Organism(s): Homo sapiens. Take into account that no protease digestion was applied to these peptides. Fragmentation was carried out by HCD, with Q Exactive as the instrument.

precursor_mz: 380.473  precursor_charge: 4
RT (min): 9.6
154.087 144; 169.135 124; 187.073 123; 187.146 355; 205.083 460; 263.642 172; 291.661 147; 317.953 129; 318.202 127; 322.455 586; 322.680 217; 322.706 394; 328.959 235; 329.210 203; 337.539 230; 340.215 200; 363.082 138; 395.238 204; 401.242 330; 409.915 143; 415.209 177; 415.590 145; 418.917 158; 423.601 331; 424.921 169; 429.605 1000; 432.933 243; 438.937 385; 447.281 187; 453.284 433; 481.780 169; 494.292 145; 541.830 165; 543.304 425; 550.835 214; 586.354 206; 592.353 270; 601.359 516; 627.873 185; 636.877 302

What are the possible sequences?
SRNGKTSKKITIAD - confident, 99%

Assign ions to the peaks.
y_2-H2O (187.073), y_2 (205.083), b_5-NH3^2 (263.642), b_6^2 (322.680), b_11^3 (401.242), b_4 (415.209), b_12^3 (438.937), b_9^2 (494.292), b_10-H2O^2 (541.830), b_5 (543.304), b_10^2 (550.835), b_11-H2O^2 (592.353), b_11^2 (601.359)

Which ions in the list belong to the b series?
b4, b5, b6, b9, b10, b11 and b12.

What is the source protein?
Peptidyl-prolyl cis-trans isomerase A (PPIA, P62937), residues 147 to 160.